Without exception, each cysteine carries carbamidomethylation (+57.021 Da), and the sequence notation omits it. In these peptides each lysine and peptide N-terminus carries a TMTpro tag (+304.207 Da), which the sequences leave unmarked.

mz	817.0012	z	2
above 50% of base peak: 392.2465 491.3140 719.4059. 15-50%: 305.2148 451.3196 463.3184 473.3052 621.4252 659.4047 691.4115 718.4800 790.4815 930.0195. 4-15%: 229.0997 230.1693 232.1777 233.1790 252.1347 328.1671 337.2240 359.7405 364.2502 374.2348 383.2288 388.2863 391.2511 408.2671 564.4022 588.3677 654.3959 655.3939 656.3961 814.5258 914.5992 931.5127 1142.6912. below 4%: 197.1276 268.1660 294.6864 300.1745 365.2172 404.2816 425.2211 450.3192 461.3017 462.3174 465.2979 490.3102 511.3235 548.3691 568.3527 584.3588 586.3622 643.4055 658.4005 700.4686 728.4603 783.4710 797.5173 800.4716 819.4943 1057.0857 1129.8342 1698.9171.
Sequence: SVPMVPPGIK, 99%
PTMs: only the fixed ones
Precursor error: -3.1 ppm
Explained intensity: 72%
From protein: Lumican (LUM, P51884)
Location: 60-69
Neutral mass: 1631.988 Da
Ions assigned:
- y1, 451.32
- y2, 564.40
- y3, 621.43
- y4, 718.48
- y5++, 408.27
- y6, 914.60
- y8, 1142.69
- b1, 392.25
- b2, 491.31
- b3, 588.37
- b4, 719.41
- y4-H2O, 700.47
- b2-H2O, 473.31
- b5-H2O, 800.47
- a1, 364.25
- a2, 463.32
- a4, 691.41
- internal VP, 197.13
- internal PM, 229.10
- internal PPG, 252.13
- internal PGI, 268.17
- internal VPM, 328.17
- internal PPGI, 365.22
- internal PMVP, 425.22
- cleaved tag, 305.21

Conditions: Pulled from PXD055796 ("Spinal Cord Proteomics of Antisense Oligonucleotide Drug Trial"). Biological source: Homo sapiens. Conditions of this sample: run type: fraction series; material: spinal cord tissue; extract: high-pH reversed-phase peptide fraction; fraction: 28. The digesting enzyme was trypsin. Precursors were fragmented using HCD; instrument: Orbitrap Astral.